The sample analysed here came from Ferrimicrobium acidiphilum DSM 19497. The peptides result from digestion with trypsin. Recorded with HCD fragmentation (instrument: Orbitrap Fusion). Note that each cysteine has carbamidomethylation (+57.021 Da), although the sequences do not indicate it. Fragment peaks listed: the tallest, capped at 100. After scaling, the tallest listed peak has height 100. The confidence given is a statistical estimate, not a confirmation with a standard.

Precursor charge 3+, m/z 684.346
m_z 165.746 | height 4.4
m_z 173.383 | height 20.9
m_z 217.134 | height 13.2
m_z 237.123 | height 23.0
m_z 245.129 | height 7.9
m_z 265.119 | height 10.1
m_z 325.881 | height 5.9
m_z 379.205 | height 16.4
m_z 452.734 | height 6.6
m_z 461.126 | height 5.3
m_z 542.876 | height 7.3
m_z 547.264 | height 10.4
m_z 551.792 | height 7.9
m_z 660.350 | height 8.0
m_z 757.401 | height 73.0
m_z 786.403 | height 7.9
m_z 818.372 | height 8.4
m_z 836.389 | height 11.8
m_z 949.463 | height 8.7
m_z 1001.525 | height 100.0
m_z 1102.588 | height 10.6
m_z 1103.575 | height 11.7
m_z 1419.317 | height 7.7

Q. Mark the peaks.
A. 217.134 -> int. PF-CO; 237.123 -> a2; 245.129 -> int. PF; 265.119 -> b2; 379.205 -> y6++; 452.734 -> y7++; 547.264 -> y4; 551.792 -> y9++; 660.350 -> y5; 757.401 -> y6; 818.372 -> b7-H2O; 836.389 -> b7; 949.463 -> b8; 1001.525 -> y8; 1102.588 -> y9

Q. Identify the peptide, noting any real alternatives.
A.
1. TYNELSQITPFPIAWDR	almost certain